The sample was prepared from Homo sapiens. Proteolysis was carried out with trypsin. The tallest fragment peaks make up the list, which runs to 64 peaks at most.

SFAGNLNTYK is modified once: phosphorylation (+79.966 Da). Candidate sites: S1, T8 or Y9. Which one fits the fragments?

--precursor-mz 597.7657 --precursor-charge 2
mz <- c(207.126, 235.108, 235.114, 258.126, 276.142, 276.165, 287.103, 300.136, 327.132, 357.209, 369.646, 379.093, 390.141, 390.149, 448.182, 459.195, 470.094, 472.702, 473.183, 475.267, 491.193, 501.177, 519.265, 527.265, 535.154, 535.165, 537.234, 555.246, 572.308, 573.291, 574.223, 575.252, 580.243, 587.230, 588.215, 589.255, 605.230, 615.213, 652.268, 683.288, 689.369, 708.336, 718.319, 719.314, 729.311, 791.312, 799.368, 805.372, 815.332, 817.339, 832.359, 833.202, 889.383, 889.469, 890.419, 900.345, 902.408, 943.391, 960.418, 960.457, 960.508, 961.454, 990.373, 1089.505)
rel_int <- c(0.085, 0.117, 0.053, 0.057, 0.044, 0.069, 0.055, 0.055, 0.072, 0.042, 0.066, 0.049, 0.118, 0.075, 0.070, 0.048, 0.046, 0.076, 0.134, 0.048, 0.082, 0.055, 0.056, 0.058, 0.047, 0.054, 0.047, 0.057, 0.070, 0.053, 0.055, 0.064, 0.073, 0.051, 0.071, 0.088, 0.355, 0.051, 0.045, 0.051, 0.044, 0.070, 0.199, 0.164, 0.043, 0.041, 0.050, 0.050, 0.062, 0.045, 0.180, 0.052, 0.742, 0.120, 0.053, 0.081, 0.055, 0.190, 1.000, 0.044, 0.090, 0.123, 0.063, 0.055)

The site of modification is Y9; the peptide is SFAGNLNTY(+79.97)K. The signal assigned to y2 at 390.141 and b8 at 805.372 is compatible with Y9 and not with T8. Supporting ion data: y4 at 605.230, y7 at 889.383 and y8 at 960.418. Fit: Y9, not S1.

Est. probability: 0.99
Fragment annotation:
y8 960.418
y7 889.383
y4 605.230
y5 718.319
y8-17 943.391
y6 832.359
y3-18 473.183
y2 390.141
b2 235.108
precursor-17(2+) 589.255
y3 491.193
y4-17 588.215
y6-17 815.332
y4-18 587.230
b8 805.372
b5-18 459.195